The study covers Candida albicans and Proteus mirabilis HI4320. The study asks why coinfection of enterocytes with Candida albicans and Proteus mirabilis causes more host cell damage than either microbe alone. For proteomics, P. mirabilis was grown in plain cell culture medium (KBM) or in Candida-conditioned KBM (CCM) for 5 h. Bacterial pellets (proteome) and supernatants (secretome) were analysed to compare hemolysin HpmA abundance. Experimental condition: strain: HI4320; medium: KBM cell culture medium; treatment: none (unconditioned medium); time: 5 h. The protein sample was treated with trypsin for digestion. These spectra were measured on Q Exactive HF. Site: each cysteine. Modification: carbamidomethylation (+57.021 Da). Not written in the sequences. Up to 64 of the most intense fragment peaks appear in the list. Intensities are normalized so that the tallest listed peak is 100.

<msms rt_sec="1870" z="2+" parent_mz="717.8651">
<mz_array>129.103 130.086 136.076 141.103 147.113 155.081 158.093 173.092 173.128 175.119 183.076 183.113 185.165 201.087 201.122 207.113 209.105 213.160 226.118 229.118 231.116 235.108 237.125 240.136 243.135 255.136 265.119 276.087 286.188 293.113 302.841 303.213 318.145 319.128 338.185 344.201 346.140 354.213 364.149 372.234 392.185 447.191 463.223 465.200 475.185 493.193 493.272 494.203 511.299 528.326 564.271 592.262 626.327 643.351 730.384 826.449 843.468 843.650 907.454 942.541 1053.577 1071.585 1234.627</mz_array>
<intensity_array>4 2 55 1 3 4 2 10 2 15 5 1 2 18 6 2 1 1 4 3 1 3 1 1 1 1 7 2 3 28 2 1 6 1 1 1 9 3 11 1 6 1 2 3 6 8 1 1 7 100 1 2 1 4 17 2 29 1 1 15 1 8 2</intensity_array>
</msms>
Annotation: [(175.12, "y1 +R"), (303.21, "y2 +K"), (528.33, "y4 +PQ"), (643.35, "y5 +D"), (730.38, "y6 +S"), (843.47, "y7 +L"), (942.54, "y8 +V"), (1071.59, "y9 +E"), (201.09, "b2 +EA"), (364.15, "b3 +Y"), (493.19, "b4 +E"), (592.26, "b5 +V"), (158.09, "y1-NH3"), (286.19, "y2-NH3"), (511.30, "y4-NH3"), (626.33, "y5-NH3"), (826.45, "y7-NH3"), (1053.58, "y9-H2O"), (183.08, "b2-H2O"), (346.14, "b3-H2O"), (475.19, "b4-H2O"), (173.09, "a2"), (465.20, "a4"), (173.13, "LS-CO internal"), (183.11, "LS-H2O internal"), (185.17, "VL-CO internal"), (201.12, "LS internal"), (207.11, "AY-CO internal"), (213.16, "VL internal"), (226.12, "PQ internal"), (229.12, "EV internal"), (235.11, "AY internal"), (265.12, "YE-CO internal"), (293.11, "YE internal"), (354.21, "PQK internal"), (136.08, "imm(Y)")]
Peptide call: EAYEVLSDPQKR (99%)
Modifications: none
Elemental formula: C62H99N17O22
Monoisotopic mass: 1433.7151 Da
Error: +0.4 ppm
Cleavages seen: 9 of 11
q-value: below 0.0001
Protein: Chaperone protein DnaJ (dnaJ, B4F2V6)
Protein positions: 52-63
Organism: Proteus mirabilis
Stretches of unproven order: E1-A2, P9-Q10